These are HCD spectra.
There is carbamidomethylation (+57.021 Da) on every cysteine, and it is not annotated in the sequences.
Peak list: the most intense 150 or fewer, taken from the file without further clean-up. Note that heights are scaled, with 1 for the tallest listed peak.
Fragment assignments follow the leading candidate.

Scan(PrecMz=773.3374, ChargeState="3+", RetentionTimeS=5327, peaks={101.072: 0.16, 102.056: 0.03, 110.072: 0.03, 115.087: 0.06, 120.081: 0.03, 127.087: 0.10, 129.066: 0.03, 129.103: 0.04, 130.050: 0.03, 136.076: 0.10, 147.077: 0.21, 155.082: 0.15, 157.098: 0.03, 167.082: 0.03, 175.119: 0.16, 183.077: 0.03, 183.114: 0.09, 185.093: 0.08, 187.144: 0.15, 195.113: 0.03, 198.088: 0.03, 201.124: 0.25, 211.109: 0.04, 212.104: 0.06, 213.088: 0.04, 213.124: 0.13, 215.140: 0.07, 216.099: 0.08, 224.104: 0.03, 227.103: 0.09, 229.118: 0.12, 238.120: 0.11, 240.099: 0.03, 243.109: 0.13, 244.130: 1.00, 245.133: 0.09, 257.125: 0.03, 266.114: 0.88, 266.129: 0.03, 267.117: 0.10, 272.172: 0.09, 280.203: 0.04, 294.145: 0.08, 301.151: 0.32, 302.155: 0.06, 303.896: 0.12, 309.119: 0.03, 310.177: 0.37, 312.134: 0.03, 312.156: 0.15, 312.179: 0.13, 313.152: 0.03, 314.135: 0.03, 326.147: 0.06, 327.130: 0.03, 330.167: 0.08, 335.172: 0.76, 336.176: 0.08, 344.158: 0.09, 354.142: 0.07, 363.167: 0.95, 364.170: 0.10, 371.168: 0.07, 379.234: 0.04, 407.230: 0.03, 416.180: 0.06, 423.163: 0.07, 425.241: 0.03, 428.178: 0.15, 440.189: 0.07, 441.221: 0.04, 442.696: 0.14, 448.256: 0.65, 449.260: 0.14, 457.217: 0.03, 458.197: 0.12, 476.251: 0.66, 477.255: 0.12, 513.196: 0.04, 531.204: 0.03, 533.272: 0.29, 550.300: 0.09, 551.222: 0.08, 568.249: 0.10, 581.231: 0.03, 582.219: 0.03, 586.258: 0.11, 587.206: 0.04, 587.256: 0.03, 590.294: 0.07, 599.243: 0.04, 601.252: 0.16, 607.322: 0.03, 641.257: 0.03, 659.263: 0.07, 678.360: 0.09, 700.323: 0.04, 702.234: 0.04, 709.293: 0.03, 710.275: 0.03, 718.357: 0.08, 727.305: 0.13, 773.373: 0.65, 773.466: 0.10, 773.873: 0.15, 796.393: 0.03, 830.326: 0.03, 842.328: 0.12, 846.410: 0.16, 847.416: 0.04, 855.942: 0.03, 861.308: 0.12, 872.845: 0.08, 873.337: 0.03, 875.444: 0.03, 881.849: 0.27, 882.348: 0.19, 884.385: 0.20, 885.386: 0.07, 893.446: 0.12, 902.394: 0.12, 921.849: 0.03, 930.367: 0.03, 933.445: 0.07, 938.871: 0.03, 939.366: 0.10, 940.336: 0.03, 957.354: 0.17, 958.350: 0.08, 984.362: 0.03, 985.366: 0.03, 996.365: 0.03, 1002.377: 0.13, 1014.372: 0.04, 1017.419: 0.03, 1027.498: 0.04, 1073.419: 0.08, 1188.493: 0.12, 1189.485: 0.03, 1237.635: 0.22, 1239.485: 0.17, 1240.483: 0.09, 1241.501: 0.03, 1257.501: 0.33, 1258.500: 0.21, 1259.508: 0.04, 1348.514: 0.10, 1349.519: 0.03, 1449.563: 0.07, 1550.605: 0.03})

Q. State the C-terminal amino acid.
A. Q = glutamine.

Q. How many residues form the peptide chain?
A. A total of 24 residues.

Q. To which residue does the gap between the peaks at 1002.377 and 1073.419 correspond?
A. The interval measures 71.042 and matches alanine (A), residue mass 71.037.

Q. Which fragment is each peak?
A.
147.077 → y1
244.130 → y2
301.151 → y3
416.180 → y4
531.204 → y5
659.263 → y6
830.326 → y8
1002.377 → y10
1073.419 → y11
1257.501 → y13
266.114 → b3
363.167 → b4
476.251 → b5
533.272 → b6
590.294 → b7
718.357 → b8
846.410 → b9
933.445 → b10
129.066 → y1-H2O
130.050 → y1-NH3
227.103 → y2-NH3
513.196 → y5-H2O
641.257 → y6-H2O
984.362 → y10-H2O
1239.485 → y13-H2O
238.120 → a3
335.172 → a4
448.256 → a5
127.087 → int GP-CO
155.082 → int GP
157.098 → int PS-CO
167.082 → int PS-H2O
185.093 → int PS
195.113 → int PP
198.088 → int QS-H2O
216.099 → int QS
243.109 → int NQ
257.125 → int QQ
313.152 → int SQP
326.147 → int QQS-H2O
344.158 → int QQS
371.168 → int GGQQ
428.178 → int PSAGD
550.300 → int PPLGGQ
101.072 → imm. Q
245.133 → y2 13C
267.117 → b3 13C
302.155 → y3 13C
336.176 → a4 13C
364.170 → b4 13C
449.260 → a5 13C
477.255 → b5 13C
847.416 → b9 13C
985.366 → y10-H2O 13C
1240.483 → y13-H2O 13C
1258.500 → y13 13C
1259.508 → y13 13C2

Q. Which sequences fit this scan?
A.
* [-17.0265]-QGPPLGGQQSQPSAGDGNQDDGPQ [near certain]